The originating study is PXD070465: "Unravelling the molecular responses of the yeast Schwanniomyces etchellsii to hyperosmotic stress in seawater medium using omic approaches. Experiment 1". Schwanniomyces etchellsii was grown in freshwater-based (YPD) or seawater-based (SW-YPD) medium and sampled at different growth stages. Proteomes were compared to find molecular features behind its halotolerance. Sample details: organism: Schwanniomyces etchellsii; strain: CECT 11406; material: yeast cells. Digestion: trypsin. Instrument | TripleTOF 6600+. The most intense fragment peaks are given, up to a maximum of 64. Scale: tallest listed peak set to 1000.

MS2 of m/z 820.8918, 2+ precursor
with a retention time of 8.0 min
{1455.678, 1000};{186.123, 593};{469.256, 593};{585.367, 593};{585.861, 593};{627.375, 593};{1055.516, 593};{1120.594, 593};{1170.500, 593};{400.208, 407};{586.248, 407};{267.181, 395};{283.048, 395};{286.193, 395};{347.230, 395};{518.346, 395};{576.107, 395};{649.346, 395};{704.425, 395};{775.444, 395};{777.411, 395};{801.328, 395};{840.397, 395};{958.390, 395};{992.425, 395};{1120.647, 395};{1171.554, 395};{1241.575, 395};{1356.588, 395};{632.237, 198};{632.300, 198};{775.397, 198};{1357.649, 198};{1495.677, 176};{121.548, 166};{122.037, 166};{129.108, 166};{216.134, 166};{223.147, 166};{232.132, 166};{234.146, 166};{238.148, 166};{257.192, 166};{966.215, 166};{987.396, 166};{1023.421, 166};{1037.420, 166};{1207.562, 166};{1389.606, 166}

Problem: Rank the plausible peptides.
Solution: GKVDADDYQSQSLSK
Reliability: 99%

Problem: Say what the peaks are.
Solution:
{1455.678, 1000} [y(13)];{186.123, 593} [b(2)];{469.256, 593} [?];{585.367, 593} [?];{585.861, 593} [?];{627.375, 593} [?];{1055.516, 593} [y(9)];{1120.594, 593} [?];{1170.500, 593} [?];{400.208, 407} [?];{586.248, 407} [?];{267.181, 395} [b(3)-H2O];{283.048, 395} [?];{286.193, 395} [?];{347.230, 395} [y(3)];{518.346, 395} [?];{576.107, 395} [?];{649.346, 395} [y(6)];{704.425, 395} [?];{775.444, 395} [?];{777.411, 395} [y(7)];{801.328, 395} [?];{840.397, 395} [?];{958.390, 395} [?];{992.425, 395} [b(9)];{1120.647, 395} [?];{1171.554, 395} [?];{1241.575, 395} [y(11)];{1356.588, 395} [y(12)];{632.237, 198} [?];{632.300, 198} [?];{775.397, 198} [?];{1357.649, 198} [?];{1495.677, 176} [?];{121.548, 166} [?];{122.037, 166} [?];{129.108, 166} [?];{216.134, 166} [y(2)-H2O];{223.147, 166} [?];{232.132, 166} [?];{234.146, 166} [y(2)];{238.148, 166} [?];{257.192, 166} [?];{966.215, 166} [?];{987.396, 166} [?];{1023.421, 166} [?];{1037.420, 166} [?];{1207.562, 166} [?];{1389.606, 166} [b(13)-H2O]

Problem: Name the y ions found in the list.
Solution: y2, y3, y6, y7, y9, y11, y12 and y13.

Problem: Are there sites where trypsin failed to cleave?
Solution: 1, after K2.

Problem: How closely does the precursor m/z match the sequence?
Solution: Theoretical m/z 820.8917; mass error +0.1 ppm.